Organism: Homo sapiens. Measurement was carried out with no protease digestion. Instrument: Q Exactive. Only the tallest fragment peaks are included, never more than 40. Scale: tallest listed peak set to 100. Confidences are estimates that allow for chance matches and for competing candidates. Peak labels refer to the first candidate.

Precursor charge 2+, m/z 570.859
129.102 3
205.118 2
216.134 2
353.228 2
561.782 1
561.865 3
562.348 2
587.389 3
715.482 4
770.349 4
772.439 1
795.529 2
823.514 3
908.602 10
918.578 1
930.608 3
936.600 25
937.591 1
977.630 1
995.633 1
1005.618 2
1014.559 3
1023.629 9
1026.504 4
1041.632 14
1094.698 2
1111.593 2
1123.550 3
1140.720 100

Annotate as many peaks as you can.
205.118	y(2) +SV
587.389	y(5) +RLI
715.482	y(6) +K
930.608	y(8) +SK
823.514	b(7)
936.600	b(8) +I
1023.629	b(9) +S
1005.618	b(9)-H2O
908.602	a(8)
995.633	a(9)
562.348	precursor-NH3++

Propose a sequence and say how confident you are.
[Gln->pyro-Glu]-QVSKKRLISV
Probability correct: 99%

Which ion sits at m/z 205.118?
m/z 205.118 is y(2): the last 2 residues (SV), charge 1+.

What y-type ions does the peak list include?
y2, y5, y6 and y8.

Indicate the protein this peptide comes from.
DNA transposase THAP9 (THAP9, Q9H5L6), residues 147 to 156.